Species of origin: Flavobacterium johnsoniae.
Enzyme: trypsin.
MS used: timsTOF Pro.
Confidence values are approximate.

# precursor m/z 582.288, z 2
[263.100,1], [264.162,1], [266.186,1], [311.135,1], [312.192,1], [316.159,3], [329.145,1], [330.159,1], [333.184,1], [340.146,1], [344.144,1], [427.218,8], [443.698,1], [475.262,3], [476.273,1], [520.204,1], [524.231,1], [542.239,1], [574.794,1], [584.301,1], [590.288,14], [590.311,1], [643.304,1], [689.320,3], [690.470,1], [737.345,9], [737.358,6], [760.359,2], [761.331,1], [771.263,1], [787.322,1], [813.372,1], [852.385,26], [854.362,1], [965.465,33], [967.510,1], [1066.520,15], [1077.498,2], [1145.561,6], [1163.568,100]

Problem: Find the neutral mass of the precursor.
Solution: 1162.561 Da; that is (m/z − 1.00728) times 2.

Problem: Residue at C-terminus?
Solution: That is arginine (R).

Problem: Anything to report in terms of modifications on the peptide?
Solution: Nope.

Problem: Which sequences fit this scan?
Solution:
* PTLDFDAAASR | very strong, 99%

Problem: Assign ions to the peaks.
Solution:
y3+: 333.184
y5+: 475.262
y6+: 590.288
y7+: 737.358
y8+: 852.385
y9+: 965.465
y10+: 1066.520
b3+: 312.192
b4+: 427.218
b6+: 689.320
b7+: 760.359
y3-NH3+: 316.159
b8-H2O+: 813.372
prec+: 1163.568
DF internal: 263.100
DAAA internal: 329.145

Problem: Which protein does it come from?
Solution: RND transporter (BKM63_15975, A0A1J7BNW5), residues 98 to 108; the same sequence is also encoded elsewhere (other genes: 1).

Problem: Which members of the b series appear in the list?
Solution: b3, b4, b6 and b7.

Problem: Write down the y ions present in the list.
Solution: y3, y5, y6, y7, y8, y9 and y10.

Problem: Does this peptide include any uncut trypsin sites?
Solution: Zero missed sites.